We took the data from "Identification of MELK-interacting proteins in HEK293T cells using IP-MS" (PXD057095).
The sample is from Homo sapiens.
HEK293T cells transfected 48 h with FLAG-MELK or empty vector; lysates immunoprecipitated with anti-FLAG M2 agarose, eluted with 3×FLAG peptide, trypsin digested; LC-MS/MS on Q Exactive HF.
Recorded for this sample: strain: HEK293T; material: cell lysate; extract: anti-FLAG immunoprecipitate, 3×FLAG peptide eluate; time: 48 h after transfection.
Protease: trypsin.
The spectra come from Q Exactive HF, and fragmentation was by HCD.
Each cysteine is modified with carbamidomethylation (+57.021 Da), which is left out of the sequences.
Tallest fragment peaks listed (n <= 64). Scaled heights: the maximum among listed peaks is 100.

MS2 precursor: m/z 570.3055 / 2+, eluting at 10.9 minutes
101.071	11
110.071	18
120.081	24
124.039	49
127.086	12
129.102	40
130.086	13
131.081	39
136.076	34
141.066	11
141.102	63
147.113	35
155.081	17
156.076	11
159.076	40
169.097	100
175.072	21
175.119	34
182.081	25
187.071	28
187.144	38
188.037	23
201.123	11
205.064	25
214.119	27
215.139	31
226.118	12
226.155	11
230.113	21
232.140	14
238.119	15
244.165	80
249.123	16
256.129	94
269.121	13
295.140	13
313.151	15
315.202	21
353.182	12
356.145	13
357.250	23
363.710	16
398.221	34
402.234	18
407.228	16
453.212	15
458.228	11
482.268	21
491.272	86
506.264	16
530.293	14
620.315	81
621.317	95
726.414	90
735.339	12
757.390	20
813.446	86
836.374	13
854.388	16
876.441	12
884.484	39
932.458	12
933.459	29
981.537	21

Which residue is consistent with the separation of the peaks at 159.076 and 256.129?
Spacing 97.053 -> proline (P), residue mass 97.053.

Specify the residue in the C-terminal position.
Lysine, symbol K.

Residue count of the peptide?
It contains 12 residues.

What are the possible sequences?
SAPASPVQSPAK
ID confidence: firm, 98%

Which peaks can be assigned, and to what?
101.071 -> immonium Q | 129.102 -> y1-H2O | 130.086 -> y1-NH3 | 131.081 -> a2 | 141.066 -> b2-H2O | 147.113 -> y1 | 159.076 -> b2 | 201.123 -> y2-NH3 | 238.119 -> b3-H2O | 256.129 -> b3 | 295.140 -> int. QSP-H2O | 313.151 -> int. QSP | 315.202 -> y3 | 353.182 -> int. PASP | 363.710 -> y7^2 | 398.221 -> y8-H2O^2 | 402.234 -> y4 | 407.228 -> y8^2 | 482.268 -> y10-H2O^2 | 491.272 -> y10^2 | 530.293 -> y5 | 726.414 -> y7 | 813.446 -> y8 | 884.484 -> y9 | 981.537 -> y10

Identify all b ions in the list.
b2 and b3.